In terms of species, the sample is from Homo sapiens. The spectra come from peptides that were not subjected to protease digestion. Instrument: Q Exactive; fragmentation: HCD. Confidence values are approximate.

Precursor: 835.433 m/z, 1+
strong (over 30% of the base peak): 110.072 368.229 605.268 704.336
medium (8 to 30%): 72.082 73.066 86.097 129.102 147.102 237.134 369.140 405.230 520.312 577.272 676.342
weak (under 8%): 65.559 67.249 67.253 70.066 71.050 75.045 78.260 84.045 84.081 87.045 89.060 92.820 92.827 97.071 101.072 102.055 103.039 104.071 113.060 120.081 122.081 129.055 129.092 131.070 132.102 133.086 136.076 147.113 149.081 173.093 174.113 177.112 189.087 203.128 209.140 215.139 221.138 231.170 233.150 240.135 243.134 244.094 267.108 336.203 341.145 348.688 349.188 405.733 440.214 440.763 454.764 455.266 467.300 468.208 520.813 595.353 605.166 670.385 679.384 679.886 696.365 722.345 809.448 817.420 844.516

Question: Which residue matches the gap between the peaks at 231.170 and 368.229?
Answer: It works out to 137.059, which fits histidine (H) (residue mass 137.059).

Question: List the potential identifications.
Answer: (pyro)-QEGAVHVL
Match probability: 0.99

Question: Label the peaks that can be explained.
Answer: b6 605.27; b7 704.34; y3 368.23; H immonium 110.07; a6 577.27; internal-VH 237.13; L/I immonium 86.10; a7 676.34; V immonium 72.08; b4 369.14; b5 468.21; internal-VH-CO 209.14; parent-H2O 817.42; a5 440.21; y4 467.30; y2 231.17; y1 132.10; y6 595.35; a4 341.15; internal-VHV 336.20; a1 84.05; Q immonium 101.07; E immonium 102.06

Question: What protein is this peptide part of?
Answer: Sorting nexin-14 (SNX14, Q9Y5W7), residues 356 to 363.